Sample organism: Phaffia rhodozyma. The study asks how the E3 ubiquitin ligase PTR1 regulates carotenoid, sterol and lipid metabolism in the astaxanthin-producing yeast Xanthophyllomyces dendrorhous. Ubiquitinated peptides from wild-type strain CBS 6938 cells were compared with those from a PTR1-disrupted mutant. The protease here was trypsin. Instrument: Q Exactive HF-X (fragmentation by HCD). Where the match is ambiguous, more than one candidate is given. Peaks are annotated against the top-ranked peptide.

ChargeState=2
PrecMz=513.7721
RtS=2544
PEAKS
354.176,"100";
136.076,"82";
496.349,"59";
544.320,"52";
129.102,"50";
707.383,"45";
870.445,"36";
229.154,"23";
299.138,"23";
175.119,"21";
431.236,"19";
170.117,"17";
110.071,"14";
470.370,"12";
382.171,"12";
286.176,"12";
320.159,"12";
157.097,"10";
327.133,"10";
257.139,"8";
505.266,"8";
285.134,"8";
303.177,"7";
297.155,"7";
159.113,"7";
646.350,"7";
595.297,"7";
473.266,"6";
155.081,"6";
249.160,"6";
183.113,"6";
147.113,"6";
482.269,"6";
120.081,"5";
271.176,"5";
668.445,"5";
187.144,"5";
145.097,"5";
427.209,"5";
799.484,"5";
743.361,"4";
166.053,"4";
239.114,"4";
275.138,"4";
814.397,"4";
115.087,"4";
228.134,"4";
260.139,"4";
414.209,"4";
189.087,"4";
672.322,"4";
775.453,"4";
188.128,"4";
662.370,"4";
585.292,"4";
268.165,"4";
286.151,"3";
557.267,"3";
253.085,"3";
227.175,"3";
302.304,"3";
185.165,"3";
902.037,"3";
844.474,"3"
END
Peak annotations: 136.076 = immonium Y; 544.320 = y4; 129.102 = a2; 707.383 = y5; 870.445 = y6; 299.138 = internal-YY-28; 175.119 = y1; 431.236 = y3; 320.159 = b3; 157.097 = b2; 327.133 = internal-YY; 303.177 = y2; 427.209 = y6-17^2+; 414.209 = y3-17; 286.151 = y2-17
Candidate: GVYYLQQR
Assignment confidence: very strong
Mods: none
Explained intensity: 46%
Cleavages seen: 6 of 7
Species: Phaffia rhodozyma
Neutral mass: 1025.530 Da